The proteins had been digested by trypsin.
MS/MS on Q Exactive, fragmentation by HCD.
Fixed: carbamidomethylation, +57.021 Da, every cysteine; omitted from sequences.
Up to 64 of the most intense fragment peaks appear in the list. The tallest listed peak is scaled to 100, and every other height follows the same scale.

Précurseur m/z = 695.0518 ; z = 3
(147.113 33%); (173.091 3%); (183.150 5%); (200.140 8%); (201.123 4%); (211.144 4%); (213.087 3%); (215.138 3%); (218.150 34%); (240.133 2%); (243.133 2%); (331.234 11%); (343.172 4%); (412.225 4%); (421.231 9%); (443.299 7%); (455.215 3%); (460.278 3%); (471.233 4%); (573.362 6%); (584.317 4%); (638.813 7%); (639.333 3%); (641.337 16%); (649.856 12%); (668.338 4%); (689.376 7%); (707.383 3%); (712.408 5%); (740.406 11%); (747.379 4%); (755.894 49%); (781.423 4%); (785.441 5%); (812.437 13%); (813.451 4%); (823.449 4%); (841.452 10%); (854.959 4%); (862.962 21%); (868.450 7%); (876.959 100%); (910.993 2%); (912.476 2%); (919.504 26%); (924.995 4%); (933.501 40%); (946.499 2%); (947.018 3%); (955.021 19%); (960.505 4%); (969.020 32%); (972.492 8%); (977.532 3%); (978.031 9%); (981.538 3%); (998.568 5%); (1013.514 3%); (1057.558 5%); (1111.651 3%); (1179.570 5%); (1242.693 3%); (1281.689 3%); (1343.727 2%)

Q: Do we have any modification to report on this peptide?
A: No.

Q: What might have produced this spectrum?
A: RGEAGLGVTMLGRPDIELAK
Match probability: 0.99

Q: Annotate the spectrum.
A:
y1 147.113
y2 218.150
y3 331.234
y4 460.278
y5 573.362
y7 785.441
y9 998.568
y10 1111.651
y11 1242.693
y12 1343.727
b3 343.172
b5 471.233
b6 584.317
b7 641.337
b8 740.406
b9 841.452
b9^2+ 421.231
b10 972.492
b13^2+ 649.856
b15^2+ 755.894
b16^2+ 812.437
b17^2+ 876.959
b18^2+ 933.501
b19^2+ 969.020
y2-H2O 200.140
y2-NH3 201.123
y9-NH3 981.538
y19-H2O^2+ 955.021
b9-H2O 823.449
b9-H2O^2+ 412.225
b15-NH3^2+ 747.379
b17-NH3^2+ 868.450
b18-NH3^2+ 924.995
b19-NH3^2+ 960.505
a8 712.408
parent-NH3^3+ 689.376
internal PD 213.087
internal IE-CO 215.138
internal IE 243.133
internal PDIE 455.215
internal PDIELA 639.333

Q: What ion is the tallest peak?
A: m/z 876.959 represents b17^2+, namely the first 17 residues (RGEAGLGVTMLGRPDIE), charge 2+.

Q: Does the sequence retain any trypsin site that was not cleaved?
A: missed=1; after R1.

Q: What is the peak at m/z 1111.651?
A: The peak at m/z 1111.651 is assigned to y10, which represents the last 10 residues (LGRPDIELAK), charge 1+.

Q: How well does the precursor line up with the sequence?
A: m/z (calc) = 695.0491; error = +3.8 ppm.